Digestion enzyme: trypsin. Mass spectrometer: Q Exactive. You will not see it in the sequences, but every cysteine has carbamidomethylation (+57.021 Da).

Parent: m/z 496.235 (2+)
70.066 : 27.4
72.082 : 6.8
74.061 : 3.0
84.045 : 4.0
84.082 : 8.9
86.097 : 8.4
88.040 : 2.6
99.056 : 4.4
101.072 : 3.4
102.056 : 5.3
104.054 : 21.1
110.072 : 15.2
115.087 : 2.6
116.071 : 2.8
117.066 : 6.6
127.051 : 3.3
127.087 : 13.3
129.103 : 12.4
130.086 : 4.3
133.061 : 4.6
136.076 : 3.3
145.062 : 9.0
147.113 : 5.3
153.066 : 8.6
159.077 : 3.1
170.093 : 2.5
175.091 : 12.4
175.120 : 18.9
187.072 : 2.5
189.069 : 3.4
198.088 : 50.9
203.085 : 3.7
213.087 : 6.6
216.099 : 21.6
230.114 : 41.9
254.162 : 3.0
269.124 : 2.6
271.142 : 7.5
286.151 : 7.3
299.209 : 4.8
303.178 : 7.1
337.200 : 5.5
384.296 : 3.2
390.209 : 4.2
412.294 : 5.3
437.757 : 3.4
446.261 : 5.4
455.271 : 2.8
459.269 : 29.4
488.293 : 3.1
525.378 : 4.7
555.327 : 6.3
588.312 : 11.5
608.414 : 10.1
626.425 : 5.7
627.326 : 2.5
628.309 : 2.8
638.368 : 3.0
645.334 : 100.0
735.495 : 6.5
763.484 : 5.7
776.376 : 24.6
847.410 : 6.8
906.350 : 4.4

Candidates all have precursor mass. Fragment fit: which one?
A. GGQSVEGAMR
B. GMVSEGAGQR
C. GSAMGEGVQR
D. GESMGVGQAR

Option C. Ion types: b and y; matched: 1 for A, 3 for B, 9 for C and 2 for D.

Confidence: near certain
Labelled peaks: 175.120 = y1, 303.178 = y2, 459.269 = y4, 588.312 = y5, 645.334 = y6, 776.376 = y7, 847.410 = y8, 145.062 = b2, 216.099 = b3, 286.151 = y2-17, 627.326 = y6-18, 628.309 = y6-17, 127.051 = b2-18, 198.088 = b3-18, 117.066 = a2, 159.077 = int(SA), 175.091 = int(AM-28), 187.072 = int(GE), 189.069 = int(MG), 203.085 = int(AM), 72.082 = imm V, 84.045 = imm E-18, 101.072 = imm Q, 102.056 = imm E, 104.054 = imm M